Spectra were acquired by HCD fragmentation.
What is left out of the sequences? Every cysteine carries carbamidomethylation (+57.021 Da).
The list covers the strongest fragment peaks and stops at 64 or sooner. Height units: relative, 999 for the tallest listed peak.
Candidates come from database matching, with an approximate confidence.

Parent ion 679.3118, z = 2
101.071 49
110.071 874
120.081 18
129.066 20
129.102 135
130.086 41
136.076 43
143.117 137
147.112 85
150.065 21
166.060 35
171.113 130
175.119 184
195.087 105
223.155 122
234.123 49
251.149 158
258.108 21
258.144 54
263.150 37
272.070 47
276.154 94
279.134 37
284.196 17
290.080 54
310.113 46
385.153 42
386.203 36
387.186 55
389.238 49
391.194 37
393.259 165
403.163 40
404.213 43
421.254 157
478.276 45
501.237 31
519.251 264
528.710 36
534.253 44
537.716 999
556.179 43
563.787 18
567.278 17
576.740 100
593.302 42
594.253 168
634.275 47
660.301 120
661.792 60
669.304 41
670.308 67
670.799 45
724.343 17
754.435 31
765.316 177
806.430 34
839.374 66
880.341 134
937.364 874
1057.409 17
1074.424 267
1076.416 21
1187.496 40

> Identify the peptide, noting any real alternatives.
GLLHGDMDQSER
How sure: 99%
Next best: nothing close

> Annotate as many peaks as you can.
- y1+, 175.119
- y3+, 391.194
- y4+, 519.251
- y5+, 634.275
- y6+, 765.316
- y7+, 880.341
- y8+, 937.364
- y9+, 1074.424
- y9++, 537.716
- y10+, 1187.496
- y10++, 594.253
- b2+, 171.113
- b3+, 284.196
- b4+, 421.254
- b5+, 478.276
- b6+, 593.302
- b7+, 724.343
- b8+, 839.374
- y4-H2O+, 501.237
- y9-NH3+, 1057.409
- y9-H2O++, 528.710
- a2+, 143.117
- a4+, 393.259
- p-H2O++, 670.308
- p-NH3++, 670.799
- internal-HG, 195.087
- internal-LH-CO, 223.155
- internal-LH, 251.149
- internal-HGD, 310.113
- Q immonium, 101.071
- H immonium, 110.071

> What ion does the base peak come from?
That's y9++ at m/z 537.716, in other words the last 9 residues (HGDMDQSER), charge 2+.